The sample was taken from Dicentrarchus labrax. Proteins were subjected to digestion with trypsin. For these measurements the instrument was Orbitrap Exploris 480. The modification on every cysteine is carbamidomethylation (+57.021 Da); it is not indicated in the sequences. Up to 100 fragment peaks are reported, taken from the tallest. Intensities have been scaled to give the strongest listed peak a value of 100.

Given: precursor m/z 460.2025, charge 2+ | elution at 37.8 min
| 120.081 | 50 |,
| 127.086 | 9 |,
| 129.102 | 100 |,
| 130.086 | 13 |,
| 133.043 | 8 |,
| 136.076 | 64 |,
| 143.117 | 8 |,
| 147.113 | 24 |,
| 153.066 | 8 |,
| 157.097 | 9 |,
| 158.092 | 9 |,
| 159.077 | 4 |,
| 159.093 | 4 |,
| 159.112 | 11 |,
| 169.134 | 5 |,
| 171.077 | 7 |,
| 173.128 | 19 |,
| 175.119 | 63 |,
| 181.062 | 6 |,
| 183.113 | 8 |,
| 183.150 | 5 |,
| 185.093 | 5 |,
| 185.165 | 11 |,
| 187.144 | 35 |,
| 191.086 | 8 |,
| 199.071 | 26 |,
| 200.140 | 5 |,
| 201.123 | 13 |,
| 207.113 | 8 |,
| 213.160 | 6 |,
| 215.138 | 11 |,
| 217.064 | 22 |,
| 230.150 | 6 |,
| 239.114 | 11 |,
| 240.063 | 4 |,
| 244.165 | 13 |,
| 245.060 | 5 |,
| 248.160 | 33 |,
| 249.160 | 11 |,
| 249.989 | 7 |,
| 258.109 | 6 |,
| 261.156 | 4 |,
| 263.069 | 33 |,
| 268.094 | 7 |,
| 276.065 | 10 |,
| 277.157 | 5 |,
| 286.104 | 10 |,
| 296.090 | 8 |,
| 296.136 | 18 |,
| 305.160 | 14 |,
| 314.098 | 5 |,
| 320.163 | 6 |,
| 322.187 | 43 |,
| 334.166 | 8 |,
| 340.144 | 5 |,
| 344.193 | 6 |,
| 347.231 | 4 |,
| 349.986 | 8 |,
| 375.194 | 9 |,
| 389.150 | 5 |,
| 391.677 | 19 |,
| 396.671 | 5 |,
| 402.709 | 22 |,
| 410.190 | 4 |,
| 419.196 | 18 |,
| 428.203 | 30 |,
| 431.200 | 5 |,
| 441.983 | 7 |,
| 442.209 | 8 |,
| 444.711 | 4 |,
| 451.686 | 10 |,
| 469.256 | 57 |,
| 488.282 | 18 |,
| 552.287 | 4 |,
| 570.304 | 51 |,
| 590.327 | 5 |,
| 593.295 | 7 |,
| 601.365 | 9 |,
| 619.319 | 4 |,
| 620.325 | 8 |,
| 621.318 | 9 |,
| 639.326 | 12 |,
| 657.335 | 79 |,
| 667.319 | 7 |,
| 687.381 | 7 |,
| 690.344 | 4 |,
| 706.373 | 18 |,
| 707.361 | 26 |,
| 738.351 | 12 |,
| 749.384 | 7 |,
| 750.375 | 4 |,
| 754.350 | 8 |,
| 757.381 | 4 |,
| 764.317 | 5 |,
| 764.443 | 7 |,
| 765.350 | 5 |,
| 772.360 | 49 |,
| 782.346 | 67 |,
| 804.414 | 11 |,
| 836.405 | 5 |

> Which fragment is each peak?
[(120.081, "imm F"), (158.092, "y1-NH3"), (175.119, "y1"), (199.071, "b2-CH4SO"), (245.060, "b2-H2O"), (263.069, "b2"), (286.104, "b3-CH4SO"), (305.160, "y2-NH3"), (320.163, "y5-H2O^2+"), (322.187, "y2"), (428.203, "prec-CH4SO^2+"), (451.686, "prec-NH3^2+"), (469.256, "y3"), (552.287, "y4-H2O"), (570.304, "y4"), (639.326, "y5-H2O"), (657.335, "y5"), (754.350, "y6-H2O"), (772.360, "y6")]

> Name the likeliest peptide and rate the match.
M(+15.99)DSTFFR
ID confidence: very strong, 99%
Other candidates: none close

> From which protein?
Complement component 6, duplicate 2 (LOC127370008, A0A8C4NZE6), residues 408 to 414.

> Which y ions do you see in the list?
y1, y2, y3, y4, y5 and y6.

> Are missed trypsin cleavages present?
Zero.